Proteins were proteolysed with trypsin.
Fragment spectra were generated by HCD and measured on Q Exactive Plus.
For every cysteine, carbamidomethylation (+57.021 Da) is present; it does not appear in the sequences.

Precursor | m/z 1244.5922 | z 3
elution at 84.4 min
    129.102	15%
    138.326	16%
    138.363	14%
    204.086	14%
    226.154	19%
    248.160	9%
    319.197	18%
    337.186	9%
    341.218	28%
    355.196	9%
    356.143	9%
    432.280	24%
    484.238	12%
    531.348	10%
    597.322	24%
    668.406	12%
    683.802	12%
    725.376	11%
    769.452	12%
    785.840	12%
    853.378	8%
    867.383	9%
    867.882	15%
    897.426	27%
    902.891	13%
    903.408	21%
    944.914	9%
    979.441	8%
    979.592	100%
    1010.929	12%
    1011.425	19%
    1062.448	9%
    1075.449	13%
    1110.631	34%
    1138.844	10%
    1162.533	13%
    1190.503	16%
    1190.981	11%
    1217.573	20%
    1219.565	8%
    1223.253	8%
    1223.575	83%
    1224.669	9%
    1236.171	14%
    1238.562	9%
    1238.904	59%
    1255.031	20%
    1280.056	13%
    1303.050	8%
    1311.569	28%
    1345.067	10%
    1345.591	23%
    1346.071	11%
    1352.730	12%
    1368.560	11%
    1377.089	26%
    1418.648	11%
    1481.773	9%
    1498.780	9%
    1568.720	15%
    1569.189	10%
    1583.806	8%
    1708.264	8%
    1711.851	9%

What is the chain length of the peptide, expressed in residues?
Its length is 34 residues.

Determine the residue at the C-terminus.
K = lysine.

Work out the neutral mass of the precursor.
M = (m/z − 1.00728) × 3 = 3730.755 Da.

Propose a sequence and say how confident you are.
KPEEIGAGDQGHM(ox)FGYATDETEELMPLTHVLATK (very high, 99%)

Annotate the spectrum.
979.592: y9, 1238.904: precursor-NH3^3+, 1110.631: y10, 1311.569: b24^2+, 897.426: b9, 1377.089: b25^2+, 597.322: b5, 432.280: y4, 1255.031: b23^2+, 1011.425: b19^2+ M+1, 226.154: b2, 319.197: y3, 1190.503: b22^2+, 867.882: b16^2+ M+1, 129.102: y1-H2O, 1075.449: b20^2+, 902.891: b17^2+, 668.406: y6, 785.840: b15^2+, 1010.929: b19^2+, 484.238: b4, 769.452: y7, 683.802: b13^2+, 725.376: b7, 1368.560: b25-NH3^2+, 531.348: y5, 867.383: b16^2+, 248.160: y2, 356.143: internal PEE, 1238.562: precursor-H2O^3+, 337.186: b3-H2O, 944.914: b18-NH3^2+, 355.196: b3, 1219.565: b12, 1303.050: b24-NH3^2+, 1223.253: precursor-CH4SO^3+

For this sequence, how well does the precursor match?
+1.4 ppm, based on a calculated m/z of 1244.5904.

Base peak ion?
m/z 979.592 is labelled y9, which refers to the last 9 residues (PLTHVLATK), charge 1+.

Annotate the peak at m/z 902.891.
At m/z 902.891 the ion is b17^2+, which denotes the first 17 residues (KPEEIGAGDQGHMFGYA), charge 2+.